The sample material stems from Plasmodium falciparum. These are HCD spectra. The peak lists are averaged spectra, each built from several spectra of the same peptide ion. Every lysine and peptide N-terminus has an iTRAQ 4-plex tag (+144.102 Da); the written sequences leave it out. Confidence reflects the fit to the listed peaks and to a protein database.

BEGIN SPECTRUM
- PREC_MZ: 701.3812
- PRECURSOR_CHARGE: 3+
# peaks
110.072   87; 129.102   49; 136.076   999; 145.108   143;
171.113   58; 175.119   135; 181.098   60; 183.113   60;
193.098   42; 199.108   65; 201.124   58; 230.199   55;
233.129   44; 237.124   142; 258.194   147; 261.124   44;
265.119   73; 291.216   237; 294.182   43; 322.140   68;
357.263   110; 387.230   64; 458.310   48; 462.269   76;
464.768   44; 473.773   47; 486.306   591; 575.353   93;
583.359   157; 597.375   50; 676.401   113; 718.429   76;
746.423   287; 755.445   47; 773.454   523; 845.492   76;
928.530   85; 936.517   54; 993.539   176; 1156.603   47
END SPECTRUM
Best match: IVEPYVTYGYPTLSTVR
P(correct): 99%
Molecular formula: C96[13C]3H152N21[15N]O28; Cleavages seen: 14 of 16; Residues the ladder does not order: S14-V16
Fragment ions:
136.076: imm Y
486.306: b3
773.454: y7
746.423: b5
993.539: y9
583.359: b4
258.194: b1
145.108: whole tag
237.124: int TY-CO
175.119: y1
676.401: y6
357.263: b2
575.353: y5
928.530: b7-H2O
462.269: y4
718.429: a5
845.492: b6
265.119: int TY
322.140: int TYG
199.108: int PT
387.230: y7²⁺
181.098: int PT-H2O
183.113: int VT-H2O
201.124: int VT
171.113: int PT-CO
230.199: a1
936.517: y8
458.310: a3
755.445: y7-H2O
1156.603: y10
261.124: int PY
233.129: int PY-CO